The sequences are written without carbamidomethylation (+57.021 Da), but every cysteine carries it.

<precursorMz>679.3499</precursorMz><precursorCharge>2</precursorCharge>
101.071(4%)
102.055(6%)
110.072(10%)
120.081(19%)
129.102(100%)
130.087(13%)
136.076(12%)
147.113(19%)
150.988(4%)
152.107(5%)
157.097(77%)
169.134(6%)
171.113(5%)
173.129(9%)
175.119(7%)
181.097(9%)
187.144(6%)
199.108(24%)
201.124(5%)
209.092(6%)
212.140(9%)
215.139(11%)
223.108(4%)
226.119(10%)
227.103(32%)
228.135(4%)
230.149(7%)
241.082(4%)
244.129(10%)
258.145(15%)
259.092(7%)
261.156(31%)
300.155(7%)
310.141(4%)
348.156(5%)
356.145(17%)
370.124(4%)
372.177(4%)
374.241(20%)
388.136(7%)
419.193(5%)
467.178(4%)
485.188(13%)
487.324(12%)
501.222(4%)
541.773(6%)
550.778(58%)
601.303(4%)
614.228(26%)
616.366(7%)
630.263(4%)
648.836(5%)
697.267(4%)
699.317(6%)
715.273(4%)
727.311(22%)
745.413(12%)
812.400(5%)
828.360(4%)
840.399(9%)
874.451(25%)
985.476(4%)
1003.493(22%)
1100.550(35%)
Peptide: [+43.0058]-LTPEEEEILNK (confidence 85%)
PTMs: carbamylation on the N-terminus | Elemental formula: C58H96N14O23 | Theoretical neutral mass: 1356.6773 Da | Matched intensity: 78% | Bond coverage: 10 of 10 | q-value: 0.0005 | Protein match: Small ribosomal subunit protein eS8 (Rps8, P62242) | Location: 129-139 | Protein's organism: Mus musculus | Observed mass: 1356.685 Da
Labelled peaks:
* 147.11 = y1
* 261.16 = y2
* 374.24 = y3
* 487.32 = y4
* 616.37 = y5
* 745.41 = y6
* 874.45 = y7
* 1003.49 = y8
* 1100.55 = y9
* 550.78 = y9^2
* 601.30 = y10^2
* 157.10 = b1
* 258.15 = b2
* 130.09 = y1-17
* 244.13 = y2-17
* 985.48 = y8-18
* 541.77 = y9-18^2
* 129.10 = a1
* 230.15 = a2
* 171.11 = int(TP-28)
* 181.10 = int(TP-18)
* 199.11 = int(TP)
* 209.09 = int(PE-18)
* 227.10 = int(PE)
* 228.14 = int(LN)
* 241.08 = int(EE-18)
* 259.09 = int(EE)
* 356.15 = int(PEE)
* 370.12 = int(EEE-18)
* 372.18 = int(EEI)
* 388.14 = int(EEE)
* 485.19 = int(PEEE)
* 501.22 = int(EEEI)
* 614.23 = int(PEEEE)
* 727.31 = int(PEEEEI)
* 102.06 = Imm-E

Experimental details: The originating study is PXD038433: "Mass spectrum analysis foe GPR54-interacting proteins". Organism of origin: Mus musculus. Sample details: strain: RAW264.7; material: macrophage cell line whole-cell lysate; time: 20 minutes; extract: anti-Gpr54 immunoprecipitation, on-bead tryptic digest. The peptides come from proteins digested with trypsin. Measured on Q Exactive (HCD).